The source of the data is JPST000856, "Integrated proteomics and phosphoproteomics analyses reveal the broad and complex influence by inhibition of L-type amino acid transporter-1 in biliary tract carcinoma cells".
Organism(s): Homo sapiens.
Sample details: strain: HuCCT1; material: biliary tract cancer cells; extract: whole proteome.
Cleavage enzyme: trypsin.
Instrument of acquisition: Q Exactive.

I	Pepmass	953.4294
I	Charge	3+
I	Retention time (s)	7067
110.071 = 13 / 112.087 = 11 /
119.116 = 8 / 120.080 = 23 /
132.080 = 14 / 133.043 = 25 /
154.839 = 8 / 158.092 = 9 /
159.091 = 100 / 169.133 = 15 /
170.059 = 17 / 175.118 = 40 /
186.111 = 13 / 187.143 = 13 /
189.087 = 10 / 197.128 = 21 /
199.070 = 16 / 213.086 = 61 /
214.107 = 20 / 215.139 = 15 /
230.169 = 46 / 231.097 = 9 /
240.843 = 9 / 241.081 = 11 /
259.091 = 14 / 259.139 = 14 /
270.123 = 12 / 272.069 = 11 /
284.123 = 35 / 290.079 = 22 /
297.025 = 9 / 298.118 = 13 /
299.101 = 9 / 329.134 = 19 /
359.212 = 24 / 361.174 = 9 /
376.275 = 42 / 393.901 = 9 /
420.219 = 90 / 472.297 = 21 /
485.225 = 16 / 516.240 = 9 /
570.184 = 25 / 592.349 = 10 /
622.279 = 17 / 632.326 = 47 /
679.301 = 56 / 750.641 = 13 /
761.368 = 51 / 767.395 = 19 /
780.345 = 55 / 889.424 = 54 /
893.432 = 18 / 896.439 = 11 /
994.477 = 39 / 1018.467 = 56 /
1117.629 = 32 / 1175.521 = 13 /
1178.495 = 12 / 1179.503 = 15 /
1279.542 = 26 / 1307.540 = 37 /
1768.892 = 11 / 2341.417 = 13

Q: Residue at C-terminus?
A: R = arginine.

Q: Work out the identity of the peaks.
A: 175.118 = y(1) +R, 420.219 = y(4) +GST, 622.279 = y(6) +SD, 679.301 = y(7) +G, 780.345 = y(8) +T, 893.432 = y(9) +I, 994.477 = y(10) +T, 359.212 = b(1) +[TMT6plex]-E, 472.297 = b(2) +L, 632.326 = b(3) +C[Carbamidomethyl], 761.368 = b(4) +E, 889.424 = b(5) +Q, 1018.467 = b(6) +E, 1178.495 = b(7) +C[Carbamidomethyl], 1307.540 = b(8) +E, 158.092 = y(1)-NH3, 259.139 = y(2)-NH3, 1279.542 = a(8), 187.143 = internal-IT-CO, 189.087 = internal-ST, 197.128 = internal-IT-H2O, 215.139 = internal-IT, 231.097 = internal-EE-CO, 241.081 = internal-EE-H2O, 259.091 = internal-EE, 272.069 = internal-C[Carbamidomethyl]E-H2O, 290.079 = internal-C[Carbamidomethyl]E, 112.087 = immonium R-NH3, 133.043 = immonium C(cam), 159.091 = immonium W, 230.169 = whole tag, 1179.503 = b(7) M+1

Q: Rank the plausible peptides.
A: [TMT6plex]-ELC[Carbamidomethyl]EQEC[Carbamidomethyl]EWEEITITGSDGSTR
ID confidence: 99%

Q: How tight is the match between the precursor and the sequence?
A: Using the theoretical m/z of 953.4268, one obtains an error of +2.7 ppm.

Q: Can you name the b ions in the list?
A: b1, b2, b3, b4, b5, b6, b7 and b8.

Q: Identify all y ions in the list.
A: y1, y4, y6, y7, y8, y9 and y10.

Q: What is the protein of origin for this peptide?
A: Desmoplakin (DSP, P15924), residues 2495 to 2516.